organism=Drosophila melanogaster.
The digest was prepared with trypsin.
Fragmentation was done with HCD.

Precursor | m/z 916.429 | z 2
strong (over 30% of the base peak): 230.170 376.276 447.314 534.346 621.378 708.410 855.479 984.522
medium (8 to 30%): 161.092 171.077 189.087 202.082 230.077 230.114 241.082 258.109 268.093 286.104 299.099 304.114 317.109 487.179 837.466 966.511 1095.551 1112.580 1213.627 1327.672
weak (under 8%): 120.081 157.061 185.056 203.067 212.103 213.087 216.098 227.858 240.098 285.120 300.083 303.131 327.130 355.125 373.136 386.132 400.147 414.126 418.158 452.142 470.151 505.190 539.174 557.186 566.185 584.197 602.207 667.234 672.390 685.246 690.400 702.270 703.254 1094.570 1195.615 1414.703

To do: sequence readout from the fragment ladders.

With m/z 916.429 and charge 2+, the precursor has a neutral mass of 1830.843 Da.

y ions read from the C-terminal end; the starting point is water plus a proton (19.018):
y1 376.276: +357.258 = K(+229.16)
y2 447.314: +71.038 = A
y3 534.346: +87.032 = S
y4 621.378: +87.032 = S
y5 708.410: +87.032 = S
y6 855.479: +147.069 = F
y7 984.522: +129.043 = E
y8 1112.580: +128.058 = Q
y9 1213.627: +101.047 = T
y10 1327.672: +114.045 = N
y11 1414.703: +87.031 = S
Delta (MH+ - last y): 417.15 = residues left unassigned

Take a proton (1.007) as the start and read the b series from the N-terminus:
b2 189.087: +188.080 = a gap (could be G + M, or S + T, in either order)
b3 304.114: +115.027 = D
b4 418.158: +114.044 = N
b5 505.190: +87.032 = S

Result: {188.080}DNSNTQEFSSSAK(+229.16), incomplete where a mass is shown.

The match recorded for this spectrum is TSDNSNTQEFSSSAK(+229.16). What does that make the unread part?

TS accounts for the 188.080 gap (calc. 188.080).
Peptide mass: 1830.843 Da (calculated).

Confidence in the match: 99%
Assigned peaks: 376.276 -> y1, 447.314 -> y2, 534.346 -> y3, 621.378 -> y4, 708.410 -> y5, 855.479 -> y6, 984.522 -> y7, 1112.580 -> y8, 1213.627 -> y9, 1327.672 -> y10, 1414.703 -> y11, 189.087 -> b2, 304.114 -> b3, 418.158 -> b4, 505.190 -> b5, 690.400 -> y5-H2O, 837.466 -> y6-H2O, 966.511 -> y7-H2O, 1094.570 -> y8-H2O, 1095.551 -> y8-NH3, 1195.615 -> y9-H2O, 171.077 -> b2-H2O, 286.104 -> b3-H2O, 400.147 -> b4-H2O, 487.179 -> b5-H2O, 602.207 -> b6-NH3, 702.270 -> b7-H2O, 703.254 -> b7-NH3, 161.092 -> a2, 185.056 -> int(SD-H2O), 202.082 -> int(NS), 203.067 -> int(SD), 212.103 -> int(TQ-H2O), 216.098 -> int(NT), 230.077 -> int(DN), 230.114 -> int(TQ), 240.098 -> int(QE-H2O), 258.109 -> int(QE), 285.120 -> int(SNT-H2O), 299.099 -> int(SDN-H2O), 303.131 -> int(SNT), 317.109 -> int(SDN), 120.081 -> imm. F, 230.170 -> tag ion